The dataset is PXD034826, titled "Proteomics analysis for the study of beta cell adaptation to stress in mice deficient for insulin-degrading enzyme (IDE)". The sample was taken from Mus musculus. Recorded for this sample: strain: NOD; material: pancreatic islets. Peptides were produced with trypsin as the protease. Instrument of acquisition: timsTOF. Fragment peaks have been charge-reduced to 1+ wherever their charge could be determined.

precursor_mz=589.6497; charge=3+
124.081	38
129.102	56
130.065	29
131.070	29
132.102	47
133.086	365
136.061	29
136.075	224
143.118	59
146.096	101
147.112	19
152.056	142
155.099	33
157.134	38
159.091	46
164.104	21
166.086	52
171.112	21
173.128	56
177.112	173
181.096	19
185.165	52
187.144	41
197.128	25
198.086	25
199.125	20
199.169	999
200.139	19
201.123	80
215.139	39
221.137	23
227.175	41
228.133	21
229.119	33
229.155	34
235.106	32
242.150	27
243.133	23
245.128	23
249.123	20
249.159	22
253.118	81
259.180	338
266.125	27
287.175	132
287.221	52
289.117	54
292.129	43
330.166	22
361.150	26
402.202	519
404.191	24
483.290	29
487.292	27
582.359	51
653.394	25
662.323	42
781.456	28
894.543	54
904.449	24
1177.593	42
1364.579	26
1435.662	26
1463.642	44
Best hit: LLQQVAQIYQSIEFS [90%]
Monoisotopic mass: 1765.9251 Da; Precursor error: +1.3 ppm; Share of listed intensity explained: 11%; Bond coverage: 7 of 14; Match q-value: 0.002; Protein: Eukaryotic translation initiation factor 3 subunit A (Eif3a, P23116); Precursor neutral mass: 1765.927 Da; Specificity: one end was not made by the enzyme; Order not fixed by the main ion series: Y9-E13, F14-S15
Fragment matches:
imm Y	136.075
b2	227.175
y2-H2O	235.106
y2	253.118
b4	483.290
b5	582.359
b6	653.394
b7	781.456
b8	894.543